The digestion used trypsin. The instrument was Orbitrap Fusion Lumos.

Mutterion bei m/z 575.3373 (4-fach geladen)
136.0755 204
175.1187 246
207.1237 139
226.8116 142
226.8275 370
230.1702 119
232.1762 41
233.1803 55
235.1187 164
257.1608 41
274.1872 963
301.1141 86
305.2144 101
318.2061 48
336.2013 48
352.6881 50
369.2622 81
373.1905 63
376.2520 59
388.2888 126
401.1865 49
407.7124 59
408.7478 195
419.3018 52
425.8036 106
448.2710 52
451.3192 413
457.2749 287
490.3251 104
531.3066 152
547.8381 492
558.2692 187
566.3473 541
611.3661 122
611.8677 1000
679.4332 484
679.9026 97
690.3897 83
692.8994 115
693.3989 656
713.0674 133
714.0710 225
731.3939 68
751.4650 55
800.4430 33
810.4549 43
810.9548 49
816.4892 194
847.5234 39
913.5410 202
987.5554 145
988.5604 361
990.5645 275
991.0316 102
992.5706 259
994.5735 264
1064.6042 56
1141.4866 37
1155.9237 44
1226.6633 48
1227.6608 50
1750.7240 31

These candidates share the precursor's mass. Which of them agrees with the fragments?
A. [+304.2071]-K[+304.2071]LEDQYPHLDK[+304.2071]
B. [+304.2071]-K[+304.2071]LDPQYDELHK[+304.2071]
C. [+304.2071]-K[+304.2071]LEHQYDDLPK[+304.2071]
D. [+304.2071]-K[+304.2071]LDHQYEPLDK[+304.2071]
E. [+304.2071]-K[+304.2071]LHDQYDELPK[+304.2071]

The answer is [+304.2071]-K[+304.2071]LEDQYPHLDK[+304.2071], option A. Compare the matched b and y ions: 14 for A, 3 for B, 4 for C, 6 for D and 3 for E.

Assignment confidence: secure, 99%
Identified fragments: {"y(1)": 451.3192, "y(2)": 566.3473, "y(3)": 679.4332, "y(4)": 816.4892, "y(4)^2": 408.7478, "y(5)": 913.5410, "y(5)^2": 457.2749, "b(1)^2": 369.2622, "b(2)^2": 425.8036, "b(3)^2": 490.3251, "b(4)^2": 547.8381, "b(5)^2": 611.8677, "b(6)^2": 693.3989, "b(8)^2": 810.4549, "y(5)-H2O^2": 448.2710, "internal PH-CO": 207.1237, "internal PH": 235.1187, "imm. Y": 136.0755, "tag ion": 305.2144, "b(8)^2 13C": 810.9548}